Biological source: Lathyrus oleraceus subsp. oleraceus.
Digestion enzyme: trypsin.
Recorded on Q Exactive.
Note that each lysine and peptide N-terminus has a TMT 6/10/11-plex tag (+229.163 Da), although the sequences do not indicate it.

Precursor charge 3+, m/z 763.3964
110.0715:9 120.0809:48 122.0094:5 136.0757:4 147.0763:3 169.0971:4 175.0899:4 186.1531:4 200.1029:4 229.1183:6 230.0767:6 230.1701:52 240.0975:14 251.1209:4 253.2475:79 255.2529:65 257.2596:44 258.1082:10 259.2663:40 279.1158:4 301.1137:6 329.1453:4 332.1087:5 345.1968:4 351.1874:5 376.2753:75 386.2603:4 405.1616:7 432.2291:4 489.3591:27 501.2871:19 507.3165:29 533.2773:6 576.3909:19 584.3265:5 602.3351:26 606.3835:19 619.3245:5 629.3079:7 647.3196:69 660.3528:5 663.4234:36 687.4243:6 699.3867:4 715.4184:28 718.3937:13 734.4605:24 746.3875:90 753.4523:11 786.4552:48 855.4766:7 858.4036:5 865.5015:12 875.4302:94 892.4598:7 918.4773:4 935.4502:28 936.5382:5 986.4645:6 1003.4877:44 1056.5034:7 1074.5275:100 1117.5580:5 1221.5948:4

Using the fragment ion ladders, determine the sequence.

The precursor m/z of 763.3964 at charge 3+ translates to a neutral mass of 2287.167 Da.

y series | from C-terminus | start H2O + H+ (19.018):
y1 376.2753: +357.2575 = K(+229.16)
y2 489.3591: +113.0838 = L/I
y3 576.3909: +87.0318 = S
y4 663.4234: +87.0325 = S
y5 734.4605: +71.0371 = A
y6 865.5015: +131.0410 = M
y7 936.5382: +71.0367 = A
What is left from the last y ion to MH+: 1351.64 = residues left unassigned

The b ladder begins at 1.007 (a proton) and is read from the N-terminus:
b1 345.1968: +344.1895 = D with the terminal +229.16
b2 432.2291: +87.0323 = S
b3 533.2773: +101.0482 = T
b4 647.3196: +114.0423 = N
b5 746.3875: +99.0679 = V
b6 875.4302: +129.0427 = E
b7 1003.4877: +128.0575 = Q
b8 1074.5275: +71.0398 = A
b9 1221.5948: +147.0673 = F

b 1221.5948 plus y 936.5382 differs from the neutral mass plus two protons by 131.05 = M

DSTNVEQAFMAMASSIK matches; calculated mass 2287.159 Da. Caveat: nothing in these steps tells L from I.

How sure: 99%
Fragment ions: {"b8": 1074.53, "b6": 875.43, "b5": 746.39, "y1": 376.28, "b4": 647.32, "intact tag": 230.17, "imm(F)": 120.08, "b7": 1003.49, "y4": 663.42, "y2": 489.36, "y5": 734.46, "y3": 576.39, "int EQ-H2O": 240.10, "a5": 718.39, "y6": 865.50, "int EQ": 258.11, "b4-H2O": 629.31, "int MAMA": 405.16, "b3": 533.28, "b7-NH3": 986.46, "int VE": 229.12, "b6-NH3": 858.40, "y7": 936.54, "a4": 619.32, "b9": 1221.59, "int EQA": 329.15, "b1": 345.20, "int FM": 279.12, "int FM-CO": 251.12, "int QA": 200.10, "b2": 432.23}